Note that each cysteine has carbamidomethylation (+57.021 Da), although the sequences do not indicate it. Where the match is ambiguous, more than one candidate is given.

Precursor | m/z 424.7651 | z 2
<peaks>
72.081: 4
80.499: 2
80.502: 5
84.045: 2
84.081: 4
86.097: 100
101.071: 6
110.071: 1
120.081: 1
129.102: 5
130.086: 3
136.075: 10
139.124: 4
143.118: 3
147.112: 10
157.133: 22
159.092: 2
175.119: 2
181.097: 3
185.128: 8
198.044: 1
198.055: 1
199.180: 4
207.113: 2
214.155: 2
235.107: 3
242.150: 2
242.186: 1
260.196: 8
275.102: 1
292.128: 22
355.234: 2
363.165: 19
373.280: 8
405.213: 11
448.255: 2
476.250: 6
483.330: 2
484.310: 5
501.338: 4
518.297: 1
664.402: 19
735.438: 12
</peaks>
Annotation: 84.045 [immonium Q-NH3], 84.081 [immonium K-NH3], 86.097 [immonium L/I], 101.071 [immonium Q], 129.102 [y1-H2O], 130.086 [y1-NH3], 136.075 [immonium Y], 147.112 [y1], 157.133 [a2], 185.128 [b2], 207.113 [AY-CO internal], 214.155 [QI-CO internal], 235.107 [AY internal], 242.150 [QI internal], 242.186 [y2-H2O], 260.196 [y2], 292.128 [YQ internal], 355.234 [QIL internal], 363.165 [AYQ internal], 373.280 [y3], 405.213 [YQI internal], 448.255 [a4], 476.250 [b4], 483.330 [y4-H2O], 484.310 [y4-NH3], 501.338 [y4], 518.297 [YQIL internal], 664.402 [y5], 735.438 [y6]
Proposed sequence: LAYQILK
P(correct): 0.99
Alternatives: nothing close
Mods: none
Elemental formula: C41H69N9O10
Calculated mass: 847.5167 Da
Backbone bonds with an ion: 6 of 6
Source protein: Small ribosomal subunit protein eS19 (G4VR71)
Organism: Schistosoma mansoni

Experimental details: organism=Schistosoma mansoni. Sample details: material: esophageal fragment of adult worm; time: adult, 45 days after mouse infection. For digestion, trypsin was used. The peptides were measured on Q Exactive HF.